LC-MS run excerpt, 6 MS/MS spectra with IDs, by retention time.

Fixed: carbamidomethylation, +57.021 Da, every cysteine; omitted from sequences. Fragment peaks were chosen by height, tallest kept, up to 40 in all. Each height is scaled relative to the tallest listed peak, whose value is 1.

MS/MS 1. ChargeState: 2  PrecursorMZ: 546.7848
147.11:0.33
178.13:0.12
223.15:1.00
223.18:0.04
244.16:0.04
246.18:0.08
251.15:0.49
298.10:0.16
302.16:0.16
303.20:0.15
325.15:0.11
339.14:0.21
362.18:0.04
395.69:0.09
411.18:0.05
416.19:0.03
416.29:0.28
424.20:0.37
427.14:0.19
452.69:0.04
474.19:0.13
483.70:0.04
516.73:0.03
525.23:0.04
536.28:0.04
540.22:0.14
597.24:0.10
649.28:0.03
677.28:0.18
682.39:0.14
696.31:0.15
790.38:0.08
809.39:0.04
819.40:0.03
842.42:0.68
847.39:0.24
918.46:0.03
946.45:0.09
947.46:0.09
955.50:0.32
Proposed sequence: HICHELGVK
Reliability: 99%
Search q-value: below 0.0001 | Precursor neutral mass: 1091.555 Da
Fragment matches:
* 147.11 = y1
* 223.15 = a2
* 246.18 = y2
* 251.15 = b2
* 298.10 = int(CH)
* 303.20 = y3
* 339.14 = b5++
* 395.69 = b6++
* 411.18 = b3
* 416.29 = y4
* 424.20 = b7++
* 427.14 = int(CHE)
* 677.28 = b5
* 682.39 = y6
* 790.38 = b6
* 842.42 = y7
* 847.39 = b7
* 918.46 = a8
* 946.45 = b8
* 947.46 = b8 isotope
* 955.50 = y8

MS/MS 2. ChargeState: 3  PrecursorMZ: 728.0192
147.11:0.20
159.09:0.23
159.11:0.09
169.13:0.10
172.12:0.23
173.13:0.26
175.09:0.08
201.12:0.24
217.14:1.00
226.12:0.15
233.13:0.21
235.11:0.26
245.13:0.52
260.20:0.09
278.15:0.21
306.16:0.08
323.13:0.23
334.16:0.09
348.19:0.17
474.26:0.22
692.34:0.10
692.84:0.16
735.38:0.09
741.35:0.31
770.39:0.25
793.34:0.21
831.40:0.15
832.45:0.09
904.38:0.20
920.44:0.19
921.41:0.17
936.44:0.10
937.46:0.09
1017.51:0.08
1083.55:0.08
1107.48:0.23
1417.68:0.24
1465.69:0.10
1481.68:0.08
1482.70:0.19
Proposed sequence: MLVDNKPFTEAHFNLM[+15.9949]MK
Reliability: 85%
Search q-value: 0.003 | From protein: Uncharacterized protein (B9G79_15205, A0A1Z3NBF5) | Protein positions: 1-18 | Precursor neutral mass: 2181.036 Da
Fragment matches:
* 147.11 = y1
* 217.14 = a2
* 245.13 = b2
* 278.15 = y2
* 692.34 = b12++
* 692.84 = b12++ isotope
* 735.38 = y6-CH4SO
* 741.35 = y12++
* 936.44 = y7
* 1417.68 = y12-CH4SO
* 1481.68 = y12
Probably mixed in: SLFWQDGM[+15.9949]PETK (2+, m/z 727.84): b2 201.12, b3 348.19, y4 474.26, y7 793.34, y9 1107.48

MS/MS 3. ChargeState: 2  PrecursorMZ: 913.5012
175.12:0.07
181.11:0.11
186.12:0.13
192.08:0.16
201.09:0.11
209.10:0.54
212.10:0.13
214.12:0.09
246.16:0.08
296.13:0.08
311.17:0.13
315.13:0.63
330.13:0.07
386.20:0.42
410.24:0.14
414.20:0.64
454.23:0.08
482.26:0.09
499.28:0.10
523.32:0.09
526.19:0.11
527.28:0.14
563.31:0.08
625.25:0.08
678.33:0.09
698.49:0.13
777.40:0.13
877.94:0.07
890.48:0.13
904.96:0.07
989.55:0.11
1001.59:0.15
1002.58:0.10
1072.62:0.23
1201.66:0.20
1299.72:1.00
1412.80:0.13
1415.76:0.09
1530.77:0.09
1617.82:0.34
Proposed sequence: AENVIPNVVIVDSEISK
Reliability: 99%
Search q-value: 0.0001 | From protein: Cyclic AMP receptor protein,catabolite gene activator (Bd3056, Q6MIU2) | Protein positions: 49-65 | Precursor neutral mass: 1824.988 Da
Fragment matches:
* 186.12 = int(NV-CO)
* 201.09 = b2
* 212.10 = int(PN)
* 214.12 = int(NV)
* 311.17 = int(PNV)
* 315.13 = b3
* 386.20 = a4
* 410.24 = int(PNVV)
* 414.20 = b4
* 499.28 = a5
* 523.32 = int(PNVVI)
* 527.28 = b5
* 563.31 = y5
* 678.33 = y6
* 777.40 = y7
* 890.48 = y8
* 989.55 = y9
* 1299.72 = y12
* 1412.80 = y13
Probably mixed in: AHSDDVEAGMDLILIAR (2+, m/z 913.46): y1 175.12, b2 209.10, y2 246.16, b3 296.13, b5 526.19, y9 1001.59, y10 1072.62, y11 1201.66, y13 1415.76, y14 1530.77, y15 1617.82

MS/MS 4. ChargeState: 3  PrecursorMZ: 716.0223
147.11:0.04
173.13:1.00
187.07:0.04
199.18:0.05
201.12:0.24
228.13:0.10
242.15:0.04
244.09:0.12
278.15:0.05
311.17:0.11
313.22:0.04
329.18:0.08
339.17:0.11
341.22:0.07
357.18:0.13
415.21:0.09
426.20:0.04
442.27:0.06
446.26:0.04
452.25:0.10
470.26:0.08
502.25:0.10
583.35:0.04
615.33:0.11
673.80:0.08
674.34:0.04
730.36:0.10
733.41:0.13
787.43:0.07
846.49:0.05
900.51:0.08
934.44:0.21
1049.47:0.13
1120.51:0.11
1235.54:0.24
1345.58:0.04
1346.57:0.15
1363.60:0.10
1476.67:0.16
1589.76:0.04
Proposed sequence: SIEGGLLLQDADGFDLSHMK
Reliability: 99%
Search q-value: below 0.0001 | From protein: Bifunctional purine biosynthesis protein PurH (purH, Q6MIZ2) | Protein positions: 355-374 | Precursor neutral mass: 2145.045 Da
Fragment matches:
* 147.11 = y1
* 173.13 = a2
* 187.07 = int(EG)
* 201.12 = b2
* 228.13 = int(GGL)
* 242.15 = int(LQ)
* 244.09 = int(QD)
* 278.15 = y2
* 341.22 = int(GGLL)
* 357.18 = int(LQD)
* 415.21 = y3
* 426.20 = b5-H2O
* 470.26 = int(LLQD)
* 502.25 = y4
* 615.33 = y5
* 730.36 = y6
* 934.44 = y8
* 1049.47 = y9
* 1120.51 = y10
* 1235.54 = y11
* 1345.58 = y12-H2O
* 1346.57 = y12-NH3
* 1363.60 = y12
* 1476.67 = y13
* 1589.76 = y14

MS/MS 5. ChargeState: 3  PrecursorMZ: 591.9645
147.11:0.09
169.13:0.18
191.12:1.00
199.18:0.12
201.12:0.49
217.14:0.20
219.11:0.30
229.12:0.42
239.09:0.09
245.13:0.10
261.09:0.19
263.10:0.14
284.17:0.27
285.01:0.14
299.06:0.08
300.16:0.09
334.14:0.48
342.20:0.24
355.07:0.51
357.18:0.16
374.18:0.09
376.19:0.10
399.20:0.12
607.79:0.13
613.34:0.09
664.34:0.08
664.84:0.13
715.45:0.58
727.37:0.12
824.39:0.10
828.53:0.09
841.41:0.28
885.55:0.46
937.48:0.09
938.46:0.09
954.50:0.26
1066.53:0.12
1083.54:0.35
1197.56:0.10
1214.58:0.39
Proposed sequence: AFDIIMELNNTLDHK
Reliability: 99%
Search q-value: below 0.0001 | Precursor neutral mass: 1772.872 Da
Fragment matches:
* 147.11 = y1
* 191.12 = a2
* 201.12 = int(DI-CO)
* 217.14 = int(IM-CO)
* 219.11 = b2
* 229.12 = int(DI)
* 245.13 = int(IM)
* 261.09 = int(ME)
* 263.10 = int(FD)
* 284.17 = y2
* 334.14 = b3
* 342.20 = int(DII)
* 374.18 = int(IME)
* 376.19 = int(FDI)
* 399.20 = y3
* 607.79 = y10++
* 613.34 = y5
* 664.34 = y11++
* 664.84 = y11++ isotope
* 727.37 = y6
* 824.39 = y7-NH3
* 841.41 = y7
* 937.48 = y8-NH3
* 954.50 = y8
* 1083.54 = y9
* 1197.56 = y10-NH3
* 1214.58 = y10
Probably mixed in: DAIGIGLLSVAR (2+, m/z 592.85): b3 300.16, b4 357.18, y7 715.45, y8 828.53, y9 885.55

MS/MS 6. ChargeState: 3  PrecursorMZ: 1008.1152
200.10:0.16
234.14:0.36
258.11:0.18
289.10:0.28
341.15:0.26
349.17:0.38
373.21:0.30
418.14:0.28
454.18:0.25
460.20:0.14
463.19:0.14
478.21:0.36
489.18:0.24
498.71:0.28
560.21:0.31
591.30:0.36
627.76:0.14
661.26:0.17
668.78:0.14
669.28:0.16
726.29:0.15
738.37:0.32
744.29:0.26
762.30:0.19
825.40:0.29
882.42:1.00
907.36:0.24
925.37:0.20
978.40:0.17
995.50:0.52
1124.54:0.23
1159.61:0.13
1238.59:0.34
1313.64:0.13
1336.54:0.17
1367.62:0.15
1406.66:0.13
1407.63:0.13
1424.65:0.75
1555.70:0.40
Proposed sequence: CQEAATTYAQETLMGENELGSFLEDSK
Reliability: 99%
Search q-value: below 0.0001 | From protein: Uncharacterized protein (B9G79_06360, A0A1Z3N6Z0) | Protein positions: 159-185 | Precursor neutral mass: 3021.324 Da
Fragment matches:
* 200.10 = int(AQ)
* 234.14 = y2
* 258.11 = int(QE)
* 289.10 = b2
* 349.17 = y3
* 418.14 = b3
* 460.20 = y4-H2O
* 478.21 = y4
* 489.18 = b4
* 560.21 = b5
* 591.30 = y5
* 661.26 = b6
* 738.37 = y6
* 744.29 = b7-H2O
* 762.30 = b7
* 825.40 = y7
* 882.42 = y8
* 907.36 = b8-H2O
* 925.37 = b8
* 978.40 = b9-H2O
* 995.50 = y9
* 1124.54 = y10
* 1238.59 = y11
* 1336.54 = b12-H2O
* 1367.62 = y12
* 1407.63 = y13-NH3
* 1424.65 = y13
* 1555.70 = y14

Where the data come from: Conditions of this sample: organism: Bdellovibrio bacteriovorus; material: cells; extract: whole cell extract; method: Q Exactive, HCD, 120 min gradient. Proteolytic enzyme: trypsin. Fragmentation: HCD.